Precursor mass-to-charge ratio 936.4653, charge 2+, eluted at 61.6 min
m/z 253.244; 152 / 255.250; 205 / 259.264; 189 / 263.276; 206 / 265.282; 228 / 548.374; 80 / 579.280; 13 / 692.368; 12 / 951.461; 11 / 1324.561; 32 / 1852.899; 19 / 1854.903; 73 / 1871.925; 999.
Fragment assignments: 548.374 is y(2) +PK[TMTpro], 579.280 is b(2) +[TMTpro]-C[Carbamidomethyl]N, 692.368 is b(3) +I, 1324.561 is b(8), 1871.925 is parent
Proposed sequence: [TMTpro]-C[Carbamidomethyl]NINC[Carbamidomethyl]DQDPK[TMTpro], very likely, 90%
PTMs: a TMTpro tag on the N-terminus, carbamidomethylation on C1, carbamidomethylation on C5 and a TMTpro tag on K10 | Mass error: -0.1 ppm | Explained intensity: 51% | Source protein: Alpha-galactosidase (Naga, G3I0F7) | Precursor neutral mass: 1870.916 Da | Order not fixed by the main ion series: C1-N2, N4-D8, P9-K10

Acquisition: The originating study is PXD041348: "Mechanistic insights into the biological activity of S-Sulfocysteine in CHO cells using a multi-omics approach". Material from Cricetulus griseus was analysed. Recorded for this sample: run type: fraction series; strain: CHO-K1 GS; material: cells; extract: tryptic peptides, high pH reversed-phase fraction; fraction: fraction 1. Peptides were produced with trypsin as the protease. Acquisition was done on timsTOF Pro.